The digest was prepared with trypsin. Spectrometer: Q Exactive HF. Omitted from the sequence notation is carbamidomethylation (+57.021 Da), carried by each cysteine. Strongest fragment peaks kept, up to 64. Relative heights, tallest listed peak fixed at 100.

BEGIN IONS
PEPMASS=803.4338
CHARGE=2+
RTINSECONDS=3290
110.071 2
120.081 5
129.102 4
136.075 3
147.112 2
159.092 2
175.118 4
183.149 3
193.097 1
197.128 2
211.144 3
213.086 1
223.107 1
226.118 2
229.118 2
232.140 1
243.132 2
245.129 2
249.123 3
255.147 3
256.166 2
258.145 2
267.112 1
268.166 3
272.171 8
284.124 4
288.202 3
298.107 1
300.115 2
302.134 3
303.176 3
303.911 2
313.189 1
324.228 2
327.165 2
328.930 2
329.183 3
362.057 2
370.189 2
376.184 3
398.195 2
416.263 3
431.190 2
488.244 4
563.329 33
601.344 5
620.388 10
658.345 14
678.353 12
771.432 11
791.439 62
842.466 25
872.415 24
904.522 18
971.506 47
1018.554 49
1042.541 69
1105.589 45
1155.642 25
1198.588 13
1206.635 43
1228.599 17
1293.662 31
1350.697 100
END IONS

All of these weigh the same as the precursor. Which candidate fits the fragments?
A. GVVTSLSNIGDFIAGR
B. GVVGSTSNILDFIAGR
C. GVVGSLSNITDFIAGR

B

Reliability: confident, 99%
Fragment ions: {"120.081": "imm(F)", "129.102": "a2", "175.118": "y1", "229.118": "internal LD", "232.140": "y2", "256.166": "b3", "303.176": "y3", "313.189": "b4", "376.184": "internal LDF", "416.263": "y4", "563.329": "y5", "678.353": "y6", "791.439": "y7", "904.522": "y8", "1018.554": "y9", "1105.589": "y10", "1206.635": "y11", "1293.662": "y12", "1350.697": "y13"}
Looks chimeric with: AETFLAEALGLSEPR, charge 2, m/z 802.42; its peaks: y2 272.171, b3 302.134, y4 488.244, y6 658.345, y7 771.432, y8 842.466, y9 971.506